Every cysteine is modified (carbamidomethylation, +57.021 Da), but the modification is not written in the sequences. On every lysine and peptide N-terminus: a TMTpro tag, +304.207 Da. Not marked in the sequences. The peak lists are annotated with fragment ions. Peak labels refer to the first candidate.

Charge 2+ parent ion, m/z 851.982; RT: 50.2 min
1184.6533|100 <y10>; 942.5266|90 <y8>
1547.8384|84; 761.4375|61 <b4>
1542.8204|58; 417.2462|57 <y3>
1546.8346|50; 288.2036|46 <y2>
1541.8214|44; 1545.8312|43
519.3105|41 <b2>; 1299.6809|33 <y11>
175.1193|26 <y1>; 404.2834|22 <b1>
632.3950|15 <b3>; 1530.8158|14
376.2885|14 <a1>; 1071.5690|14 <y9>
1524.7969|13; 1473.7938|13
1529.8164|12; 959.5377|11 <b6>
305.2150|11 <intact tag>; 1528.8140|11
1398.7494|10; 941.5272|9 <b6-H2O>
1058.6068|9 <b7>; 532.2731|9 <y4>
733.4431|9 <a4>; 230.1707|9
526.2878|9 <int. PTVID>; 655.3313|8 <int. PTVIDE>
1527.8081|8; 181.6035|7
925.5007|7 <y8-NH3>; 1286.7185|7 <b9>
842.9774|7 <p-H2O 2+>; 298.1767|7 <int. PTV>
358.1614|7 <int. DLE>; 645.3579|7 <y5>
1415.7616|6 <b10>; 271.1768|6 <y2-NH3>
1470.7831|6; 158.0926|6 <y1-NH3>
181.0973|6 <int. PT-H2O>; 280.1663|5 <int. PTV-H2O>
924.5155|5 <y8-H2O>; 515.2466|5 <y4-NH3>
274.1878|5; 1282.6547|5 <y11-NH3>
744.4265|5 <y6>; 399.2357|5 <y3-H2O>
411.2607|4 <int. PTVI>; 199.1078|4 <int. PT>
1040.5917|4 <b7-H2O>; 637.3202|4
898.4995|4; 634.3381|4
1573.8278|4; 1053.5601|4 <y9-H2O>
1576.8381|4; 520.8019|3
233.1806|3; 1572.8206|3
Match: VDLEPTVIDEIR
Probability: 99%
Backbone bonds with an ion: 10 of 11
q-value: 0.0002
Protein: Tubulin alpha-4A chain (Tuba4a, P68368)
Residues: 68-79
Measured neutral mass: 1701.949 Da
Specificity: one end was not made by the enzyme
Residues the ladder does not order: P5-T6

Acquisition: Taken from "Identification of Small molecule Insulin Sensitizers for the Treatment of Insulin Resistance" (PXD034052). The sample was taken from Mus musculus. The digest was prepared with trypsin. Mass spectrometer Orbitrap Eclipse, fragmentation HCD.